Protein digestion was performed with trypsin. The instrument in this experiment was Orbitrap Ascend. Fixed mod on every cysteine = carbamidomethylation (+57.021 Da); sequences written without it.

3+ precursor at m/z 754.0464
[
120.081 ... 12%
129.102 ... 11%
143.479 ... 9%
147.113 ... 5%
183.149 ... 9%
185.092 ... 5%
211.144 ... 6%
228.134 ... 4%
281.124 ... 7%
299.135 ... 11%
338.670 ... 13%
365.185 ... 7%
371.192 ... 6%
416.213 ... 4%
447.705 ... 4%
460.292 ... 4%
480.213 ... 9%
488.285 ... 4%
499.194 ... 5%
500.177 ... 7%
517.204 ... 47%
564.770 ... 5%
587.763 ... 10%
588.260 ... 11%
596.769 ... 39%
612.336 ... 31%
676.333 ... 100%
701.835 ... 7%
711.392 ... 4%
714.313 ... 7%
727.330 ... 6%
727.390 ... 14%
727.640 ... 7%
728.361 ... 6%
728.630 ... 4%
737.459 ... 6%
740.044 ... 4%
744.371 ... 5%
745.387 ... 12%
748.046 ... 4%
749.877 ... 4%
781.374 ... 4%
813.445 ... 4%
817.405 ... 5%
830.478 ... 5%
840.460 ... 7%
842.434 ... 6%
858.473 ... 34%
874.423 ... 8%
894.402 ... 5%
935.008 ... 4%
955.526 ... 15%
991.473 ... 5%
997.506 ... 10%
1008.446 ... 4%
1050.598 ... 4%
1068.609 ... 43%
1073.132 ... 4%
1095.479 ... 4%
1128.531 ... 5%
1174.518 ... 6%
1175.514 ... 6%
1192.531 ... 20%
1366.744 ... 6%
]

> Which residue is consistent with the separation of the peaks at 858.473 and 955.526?
The residue matching the gap of 97.053 is proline (P), residue mass 97.053.

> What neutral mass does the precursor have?
2259.117 Da = 3 × (m/z − 1.00728).

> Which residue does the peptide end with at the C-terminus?
Lysine, K.

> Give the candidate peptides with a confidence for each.
* GLGFLQEIPIPSNW(diox)PVDAM(ox)K | 90%

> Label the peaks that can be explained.
147.11 [y1] | 365.19 [y3] | 480.21 [y4] | 676.33 [y6] | 338.67 [y6²⁺] | 894.40 [y7] | 447.71 [y7²⁺] | 1008.45 [y8] | 1095.48 [y9] | 1192.53 [y10] | 596.77 [y10²⁺] | 701.84 [y12²⁺] | 228.13 [b3] | 488.29 [b5] | 745.39 [b7] | 858.47 [b8] | 955.53 [b9] | 1068.61 [b10] | 1366.74 [b13] | 129.10 [y1-H2O] | 416.21 [y4-CH4SO] | 612.34 [y6-CH4SO] | 1128.53 [y10-CH4SO] | 1174.52 [y10-H2O] | 1175.51 [y10-NH3] | 564.77 [y10-CH4SO²⁺] | 587.76 [y10-H2O²⁺] | 588.26 [y10-NH3²⁺] | 728.36 [b7-NH3] | 840.46 [b8-H2O] | 1050.60 [b10-H2O] | 460.29 [a5] | 830.48 [a8] | 748.05 [p-H2O³⁺] | 183.15 [int(IP-CO)] | 185.09 [int(PS)] | 211.14 [int(IP)] | 281.12 [int(PSN-H2O)] | 299.14 [int(PSN)] | 371.19 [int(LQE)] | 517.20 [int(PSNW(diox))] | 120.08 [imm. F]

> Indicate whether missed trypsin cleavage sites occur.
The peptide contains none.